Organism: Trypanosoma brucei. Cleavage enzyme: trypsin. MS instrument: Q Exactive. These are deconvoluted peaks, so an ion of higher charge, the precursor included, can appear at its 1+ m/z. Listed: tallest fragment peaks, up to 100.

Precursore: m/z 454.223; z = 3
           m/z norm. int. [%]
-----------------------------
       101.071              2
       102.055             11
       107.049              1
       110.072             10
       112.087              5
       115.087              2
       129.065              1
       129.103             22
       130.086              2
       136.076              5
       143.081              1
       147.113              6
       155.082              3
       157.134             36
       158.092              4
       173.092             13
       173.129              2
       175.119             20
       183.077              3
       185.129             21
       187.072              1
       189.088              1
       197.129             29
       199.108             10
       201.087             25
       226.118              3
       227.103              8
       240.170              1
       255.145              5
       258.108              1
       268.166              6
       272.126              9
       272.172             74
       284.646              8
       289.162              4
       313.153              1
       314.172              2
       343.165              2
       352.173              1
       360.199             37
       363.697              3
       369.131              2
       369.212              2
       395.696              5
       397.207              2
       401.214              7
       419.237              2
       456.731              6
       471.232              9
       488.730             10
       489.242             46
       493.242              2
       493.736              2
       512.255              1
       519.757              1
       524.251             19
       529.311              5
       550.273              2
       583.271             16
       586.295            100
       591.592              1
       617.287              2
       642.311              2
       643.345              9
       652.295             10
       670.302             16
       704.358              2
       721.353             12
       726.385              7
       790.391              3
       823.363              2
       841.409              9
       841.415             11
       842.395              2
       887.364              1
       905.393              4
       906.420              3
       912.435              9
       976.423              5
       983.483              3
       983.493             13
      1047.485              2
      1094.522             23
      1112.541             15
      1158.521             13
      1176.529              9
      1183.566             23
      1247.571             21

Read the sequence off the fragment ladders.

Precursor m/z = 454.223, charge = 3+, neutral mass = 1359.647 Da.

In the y series, reading runs from the C-terminus and begins at water plus a proton (19.018):
y1 175.119: +156.101 = R
y2 272.172: +97.053 = P
y3 401.214: +129.042 = E
y4 529.311: +128.097 = K
y5 643.345: +114.034 = N
y6 790.391: +147.046 = M(+15.99)
y(n) 1047.485: +257.094 = maybe C(+57.02) + P, or E + Q; order not shown
y(n) 1176.529: +129.044 = E
y(n) 1247.571: +71.042 = A
Final y -> MH+: 113.08 = L/I

In the b series, reading runs from the N-terminus and begins at a proton (1.007):
b2 185.129: +184.122 = maybe A + L/I; order not shown
b3 314.172: +129.043 = E

Putting the steps together: LAE(257.094 Da)M(+15.99)NKEPR. This is not a full sequence. L = Leu or Ile.

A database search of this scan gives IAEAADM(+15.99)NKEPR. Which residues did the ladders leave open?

Gap 257.094 -> AAD (257.101)
The whole peptide comes to 1359.645 Da, against 1359.647 measured.

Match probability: 0.99
Labelled peaks: {"175.12": "y1+ +R", "272.17": "y2+ +P", "401.21": "y3+ +E", "529.31": "y4+ +K", "643.35": "y5+ +N", "790.39": "y6+ +M(+15.99)", "395.70": "y6++", "488.73": "y8++ +AD", "1047.49": "y9+ +A", "524.25": "y9++", "1176.53": "y10+ +E", "1247.57": "y11+ +A", "185.13": "b2+ +IA", "314.17": "b3+ +E", "158.09": "y1-NH3+", "255.15": "y2-NH3+", "726.39": "y6-CH4SO+", "363.70": "y6-CH4SO++", "841.42": "y7-CH4SO+", "456.73": "y8-CH4SO++", "983.49": "y9-CH4SO+", "1112.54": "y10-CH4SO+", "1158.52": "y10-H2O+", "1183.57": "y11-CH4SO+", "157.13": "a2+", "258.11": "int. AAD", "272.13": "int. AEA", "102.06": "E immonium", "112.09": "R-NH3 immonium"}